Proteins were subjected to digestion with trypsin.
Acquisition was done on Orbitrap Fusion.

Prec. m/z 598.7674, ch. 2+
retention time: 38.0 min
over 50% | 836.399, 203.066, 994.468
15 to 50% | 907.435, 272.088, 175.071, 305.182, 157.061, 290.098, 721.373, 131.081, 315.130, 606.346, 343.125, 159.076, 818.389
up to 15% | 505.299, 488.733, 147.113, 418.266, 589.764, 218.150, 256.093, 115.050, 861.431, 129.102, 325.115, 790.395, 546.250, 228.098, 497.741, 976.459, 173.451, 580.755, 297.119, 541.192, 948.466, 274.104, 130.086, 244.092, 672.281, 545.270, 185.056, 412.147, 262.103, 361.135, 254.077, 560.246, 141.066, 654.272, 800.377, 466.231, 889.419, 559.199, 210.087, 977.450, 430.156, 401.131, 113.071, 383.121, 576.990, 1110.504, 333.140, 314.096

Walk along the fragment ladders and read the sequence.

The precursor m/z of 598.7674 at charge 2+ translates to a neutral mass of 1195.520 Da.

y ladder as read from the C-terminus, with water plus a proton (19.018) as the base:
y1 147.113: +128.095 = K
y2 218.150: +71.037 = A
y3 305.182: +87.032 = S
y4 418.266: +113.084 = L/I
y5 505.299: +87.033 = S
y6 606.346: +101.047 = T
y7 721.373: +115.027 = D
y8 836.399: +115.026 = a mass that would fit D
y9 907.435: +71.036 = A
y10 994.468: +87.033 = S
Between the last y ion and the whole peptide (MH+): 202.06 = a gap that fits A + M, or C + V, or D + S (order open)

b series, N-terminal end first, starting from the mass of a proton (1.007):
b2 203.066: +202.059 = a gap that fits A + M, or C + V, or D + S (order open)
b3 290.098: +87.032 = S
b4 361.135: +71.037 = A

These singly charged ions give only part of the sequence: <gap 202.059>SA<gap 115.026>DTSLSAK. L stands for leucine or isoleucine, which have the same mass.

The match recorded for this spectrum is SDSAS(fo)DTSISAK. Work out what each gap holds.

202.059 = SD (calculated 202.059)
115.026 = S(fo) (calculated 115.027)
Its calculated mass is 1195.520 Da, and the precursor gives 1195.520.

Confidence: highly likely
Peak annotations: y1-H2O at 129.102, y1-NH3 at 130.086, internal SA-CO at 131.081, internal SA-H2O at 141.066, y1 at 147.113, internal SA at 159.076, a2 at 175.071, b2-H2O at 185.056, b2 at 203.066, y2 at 218.150, internal DSA-H2O at 256.093, a3 at 262.103, b3-H2O at 272.088, internal DSA at 274.104, b3 at 290.098, y3 at 305.182, a4 at 333.140, b4-H2O at 343.125, b4 at 361.135, y4 at 418.266, y10-H2O++ at 488.733, y10++ at 497.741, y5 at 505.299, y11-H2O++ at 546.250, precursor-H2O++ at 589.764, y6 at 606.346, y7 at 721.373, y8-H2O at 818.389, y8 at 836.399, y9-H2O at 889.419, y9 at 907.435, y10-H2O at 976.459, y10-NH3 at 977.450, y10 at 994.468